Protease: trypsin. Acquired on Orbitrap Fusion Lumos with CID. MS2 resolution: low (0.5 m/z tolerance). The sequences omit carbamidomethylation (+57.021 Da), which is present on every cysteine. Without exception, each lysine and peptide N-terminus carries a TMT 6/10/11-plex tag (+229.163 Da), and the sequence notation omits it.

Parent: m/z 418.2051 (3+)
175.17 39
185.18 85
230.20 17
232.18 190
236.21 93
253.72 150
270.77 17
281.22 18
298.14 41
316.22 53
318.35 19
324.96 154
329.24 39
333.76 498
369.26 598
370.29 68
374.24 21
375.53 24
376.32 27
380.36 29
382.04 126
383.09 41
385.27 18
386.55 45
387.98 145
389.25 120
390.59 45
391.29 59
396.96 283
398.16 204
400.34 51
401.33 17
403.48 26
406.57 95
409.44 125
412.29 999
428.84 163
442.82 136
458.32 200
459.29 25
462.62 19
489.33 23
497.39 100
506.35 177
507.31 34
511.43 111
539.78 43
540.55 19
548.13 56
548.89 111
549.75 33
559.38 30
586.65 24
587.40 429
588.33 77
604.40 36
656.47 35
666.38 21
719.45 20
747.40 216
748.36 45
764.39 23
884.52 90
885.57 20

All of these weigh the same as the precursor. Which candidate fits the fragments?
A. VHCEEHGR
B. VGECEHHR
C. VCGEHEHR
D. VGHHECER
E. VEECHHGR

Which one? E, VEECHHGR.

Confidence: 0.99
Fragment matches: 175.17 y1; 232.18 y2; 369.26 y3; 185.18 y3++; 506.35 y4; 253.72 y4++; 666.38 y5; 333.76 y5++; 329.24 b1; 458.32 b2; 587.40 b3; 747.40 b4; 374.24 b4++; 884.52 b5; 442.82 b5++; 511.43 b6++; 539.78 b7++; 389.25 y6-H2O++; 559.38 a3; 412.29 prec-H2O+++; 370.29 y3 isotope; 459.29 b2 isotope; 507.31 y4 isotope; 588.33 b3 isotope; 748.36 b4 isotope; 885.57 b5 isotope